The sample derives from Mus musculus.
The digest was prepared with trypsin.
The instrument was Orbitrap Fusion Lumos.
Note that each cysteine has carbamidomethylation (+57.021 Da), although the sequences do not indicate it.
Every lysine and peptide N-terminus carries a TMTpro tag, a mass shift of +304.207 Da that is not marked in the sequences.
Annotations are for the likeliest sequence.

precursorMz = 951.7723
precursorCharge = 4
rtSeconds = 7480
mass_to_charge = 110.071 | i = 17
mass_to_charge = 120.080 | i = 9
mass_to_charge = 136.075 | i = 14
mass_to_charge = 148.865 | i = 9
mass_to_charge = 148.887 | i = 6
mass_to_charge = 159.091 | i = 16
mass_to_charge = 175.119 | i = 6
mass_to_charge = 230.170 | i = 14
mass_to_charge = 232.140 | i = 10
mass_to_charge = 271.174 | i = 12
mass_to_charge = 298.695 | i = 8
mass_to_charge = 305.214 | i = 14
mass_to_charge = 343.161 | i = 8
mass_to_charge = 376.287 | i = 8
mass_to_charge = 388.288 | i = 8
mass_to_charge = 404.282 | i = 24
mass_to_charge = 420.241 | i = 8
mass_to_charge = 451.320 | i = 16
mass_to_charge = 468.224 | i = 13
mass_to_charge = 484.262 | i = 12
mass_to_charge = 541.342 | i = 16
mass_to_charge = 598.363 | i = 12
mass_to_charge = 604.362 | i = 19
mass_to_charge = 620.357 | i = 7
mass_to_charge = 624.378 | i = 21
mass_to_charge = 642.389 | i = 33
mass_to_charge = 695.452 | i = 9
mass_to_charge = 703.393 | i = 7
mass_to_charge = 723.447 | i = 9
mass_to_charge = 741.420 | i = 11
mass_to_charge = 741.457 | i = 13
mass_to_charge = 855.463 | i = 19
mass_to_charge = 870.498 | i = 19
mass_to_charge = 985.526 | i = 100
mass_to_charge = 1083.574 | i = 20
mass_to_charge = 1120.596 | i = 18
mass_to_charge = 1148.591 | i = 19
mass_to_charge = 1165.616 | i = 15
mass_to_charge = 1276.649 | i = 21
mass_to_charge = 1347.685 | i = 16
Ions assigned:
451.320 → y1 +K
404.282 → b1 +V
541.342 → b2 +H
271.174 → b2++
642.389 → b3 +T
741.457 → b4 +V
870.498 → b5 +E
985.526 → b6 +D
1148.591 → b7 +Y
1276.649 → b8 +Q
1347.685 → b9 +A
624.378 → b3-H2O
723.447 → b4-H2O
484.262 → b6-H2O++
376.287 → a1
1120.596 → a7
110.071 → immonium H
136.075 → immonium Y
159.091 → immonium W
305.214 → cleaved tag
Interpretation: VHTVEDYQAIVDAEWNILYDKLEK, probability 0.90
Mods: only the fixed ones | Chemical formula: C156[13C]21H274N34[15N]6O51 | Theoretical neutral mass: 3803.0603 Da | Share of listed intensity explained: 66% | Backbone bonds with an ion: 10 of 23 | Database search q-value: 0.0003 | Protein: T-complex protein 1 subunit eta (Cct7, P80313) | Position in protein: 257-280 | Protein's organism: Mus musculus | Neutral mass: 3803.060 Da